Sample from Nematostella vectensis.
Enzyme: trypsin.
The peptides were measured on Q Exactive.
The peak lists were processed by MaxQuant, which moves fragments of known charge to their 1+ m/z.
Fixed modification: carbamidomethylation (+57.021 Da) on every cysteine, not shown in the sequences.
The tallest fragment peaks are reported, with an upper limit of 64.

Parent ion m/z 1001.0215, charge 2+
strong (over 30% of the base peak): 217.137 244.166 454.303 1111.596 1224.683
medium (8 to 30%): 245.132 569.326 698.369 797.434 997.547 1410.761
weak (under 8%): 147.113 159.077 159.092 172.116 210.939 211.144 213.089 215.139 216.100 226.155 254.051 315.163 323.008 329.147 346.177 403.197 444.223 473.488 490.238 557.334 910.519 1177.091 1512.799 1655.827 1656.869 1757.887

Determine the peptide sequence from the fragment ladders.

The precursor at m/z 1001.0215 with charge 2+ has a neutral mass of 2000.028 Da.

The y ladder begins at 19.018 (water plus a proton) and is read from the C-terminus:
y1 147.113: +128.095 = K
y2 244.166: +97.053 = P
y4 454.303: +210.137 = perhaps L/I + P (order unknown)
y5 569.326: +115.023 = D
y6 698.369: +129.043 = E
y7 797.434: +99.065 = V
y8 910.519: +113.085 = L/I
y9 997.547: +87.028 = S
y10 1111.596: +114.049 = N
y11 1224.683: +113.087 = L/I
y12 1410.761: +186.078 = W
From: last y ion; to: whole peptide (MH+); difference: 590.27 = a gap, not read here

Start at 1.007 (a proton) and follow the b series from the N-terminus:
b2 245.132: +244.125 = perhaps F + P, or L/I + M (order unknown)
b3 346.177: +101.045 = T
b4 403.197: +57.020 = G
b5 490.238: +87.041 = S
b? 1757.887: +1267.649 = a gap, not read here
From the last b ion to the whole peptide (MH+, less water): 225.14 = perhaps K + P (order unknown)

Joining the ladders at b 490.238 and y 1410.761: 101.04 = T

Partial sequence: [244.125 Da]TGSTWLNSLVED[210.137 Da]PK. Read L as L or I.

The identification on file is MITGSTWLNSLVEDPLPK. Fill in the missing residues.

244.125 = MI (calculated 244.125)
210.137 = PL (calculated 210.137)
Peptide mass: 2000.029 Da (calculated).

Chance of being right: 0.99
Labelled peaks:
y1	147.113
internal-TG	159.077
immonium W	159.092
internal-PL	211.144
internal-IT	215.139
a2	217.137
y2-H2O	226.155
y2	244.166
b2	245.132
internal-LNS	315.163
b3	346.177
b4	403.197
y4	454.303
b5	490.238
y5	569.326
y6	698.369
y7	797.434
y8	910.519
y9	997.547
y10	1111.596
y11	1224.683
y12	1410.761
b16	1757.887